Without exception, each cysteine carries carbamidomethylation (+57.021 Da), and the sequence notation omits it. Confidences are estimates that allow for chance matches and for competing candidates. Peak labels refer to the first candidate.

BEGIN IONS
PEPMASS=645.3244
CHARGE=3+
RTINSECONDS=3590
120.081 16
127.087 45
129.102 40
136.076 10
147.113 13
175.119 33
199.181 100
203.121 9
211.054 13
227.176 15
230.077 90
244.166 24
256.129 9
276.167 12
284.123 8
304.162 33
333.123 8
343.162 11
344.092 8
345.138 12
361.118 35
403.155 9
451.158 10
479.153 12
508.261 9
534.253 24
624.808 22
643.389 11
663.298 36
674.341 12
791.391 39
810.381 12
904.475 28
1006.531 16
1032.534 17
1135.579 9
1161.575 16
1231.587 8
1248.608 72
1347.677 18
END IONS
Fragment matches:
* 175.12 = y1 +R
* 304.16 = y2 +E
* 534.25 = y4 +TE
* 663.30 = y5 +E
* 791.39 = y6 +K
* 904.48 = y7 +L
* 1032.53 = y8 +Q
* 1161.58 = y9 +E
* 1248.61 = y10 +S
* 624.81 = y10^2
* 1347.68 = y11 +V
* 674.34 = y11^2
* 227.18 = b2 +LI
* 508.26 = y8-17^2
* 1231.59 = y10-17
* 199.18 = a2
* 230.08 = internal-DN
* 343.16 = internal-IDN
* 345.14 = internal-SEQ
* 361.12 = internal-DNM
Proposed sequence: LIDNMVSEQLKETEER (99%)
Mods: none | Share of listed intensity explained: 68% | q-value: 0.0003 | Taxon: Treponema denticola

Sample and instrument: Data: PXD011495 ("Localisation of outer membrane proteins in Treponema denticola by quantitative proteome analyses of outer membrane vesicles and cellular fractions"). The sample derives from Treponema denticola ATCC 35405. The sample: strain: ATCC 35405. Digestion: trypsin. MS instrument: Q Exactive | fragmentation: HCD.